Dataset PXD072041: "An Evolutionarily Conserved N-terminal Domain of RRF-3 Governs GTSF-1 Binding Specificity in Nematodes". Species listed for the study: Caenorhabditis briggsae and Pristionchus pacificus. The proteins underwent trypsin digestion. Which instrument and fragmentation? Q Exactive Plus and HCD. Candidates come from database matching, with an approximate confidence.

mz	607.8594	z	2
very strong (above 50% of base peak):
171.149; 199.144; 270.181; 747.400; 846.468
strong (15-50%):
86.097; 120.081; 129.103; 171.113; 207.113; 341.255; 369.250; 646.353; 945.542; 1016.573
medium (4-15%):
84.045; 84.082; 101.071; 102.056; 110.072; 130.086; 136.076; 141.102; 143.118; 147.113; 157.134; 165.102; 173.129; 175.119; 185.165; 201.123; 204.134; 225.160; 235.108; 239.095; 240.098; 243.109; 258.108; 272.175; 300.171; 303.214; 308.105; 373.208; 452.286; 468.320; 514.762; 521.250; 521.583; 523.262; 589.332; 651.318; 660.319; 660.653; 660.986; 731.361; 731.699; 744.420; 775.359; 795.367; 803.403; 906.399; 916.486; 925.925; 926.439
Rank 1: VVAVVTGGASGLGK, probability 99%
Chemical formula: C53H95N15O17
Monoisotopic mass: 1213.7030 Da
Error: +1.0 ppm
Intensity explained: 66%
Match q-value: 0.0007
Precursor neutral mass: 1213.704 Da
Interpreted peaks:
| m/z | ion |
|---|---|
| 147.113 | y1 |
| 204.134 | y2 |
| 589.332 | y7 |
| 646.353 | y8 |
| 747.400 | y9 |
| 846.468 | y10 |
| 945.542 | y11 |
| 1016.573 | y12 |
| 199.144 | b2 |
| 270.181 | b3 |
| 369.250 | b4 |
| 468.320 | b5 |
| 129.103 | y1-H2O |
| 130.086 | y1-NH3 |
| 171.149 | a2 |
| 341.255 | a4 |
| 143.118 | internal-VA-CO |
| 171.113 | internal-VA |
| 173.129 | internal-VT-CO |
| 201.123 | internal-VT |
| 84.082 | Imm-K-NH3 |
| 86.097 | Imm-L/I |